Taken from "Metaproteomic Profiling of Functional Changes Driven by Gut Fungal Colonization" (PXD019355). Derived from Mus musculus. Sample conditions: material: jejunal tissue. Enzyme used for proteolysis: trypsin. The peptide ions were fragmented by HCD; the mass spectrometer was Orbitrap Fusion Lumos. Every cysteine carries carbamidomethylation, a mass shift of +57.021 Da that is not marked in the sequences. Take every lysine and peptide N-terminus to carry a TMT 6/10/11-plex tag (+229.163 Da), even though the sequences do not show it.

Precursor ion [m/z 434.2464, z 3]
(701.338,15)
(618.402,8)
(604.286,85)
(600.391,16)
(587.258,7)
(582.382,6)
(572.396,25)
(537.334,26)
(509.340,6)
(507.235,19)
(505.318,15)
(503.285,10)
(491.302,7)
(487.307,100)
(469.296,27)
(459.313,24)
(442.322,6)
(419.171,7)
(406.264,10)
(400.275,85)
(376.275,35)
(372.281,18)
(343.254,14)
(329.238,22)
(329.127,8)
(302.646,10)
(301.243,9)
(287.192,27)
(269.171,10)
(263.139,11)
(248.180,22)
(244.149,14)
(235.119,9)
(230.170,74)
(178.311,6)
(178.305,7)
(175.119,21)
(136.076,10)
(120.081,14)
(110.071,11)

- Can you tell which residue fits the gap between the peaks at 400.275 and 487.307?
  Peak-to-peak difference 87.032; matches serine (S), residue mass 87.032.

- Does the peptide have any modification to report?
  No modification to report.

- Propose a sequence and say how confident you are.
  GLSLPPACTR
Confidence: 0.99

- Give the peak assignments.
  * 175.119 = y1
* 230.170 = intact tag
* 287.192 = b1
* 302.646 = y5^2
* 329.127 = PAC internal
* 372.281 = a2
* 400.275 = b2
* 419.171 = y3-NH3
* 459.313 = a3
* 469.296 = b3-H2O
* 487.307 = b3
* 507.235 = y4
* 572.396 = a4
* 582.382 = b4-H2O
* 587.258 = y5-NH3
* 600.391 = b4
* 604.286 = y5
* 701.338 = y6

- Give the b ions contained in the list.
  b1, b2, b3 and b4.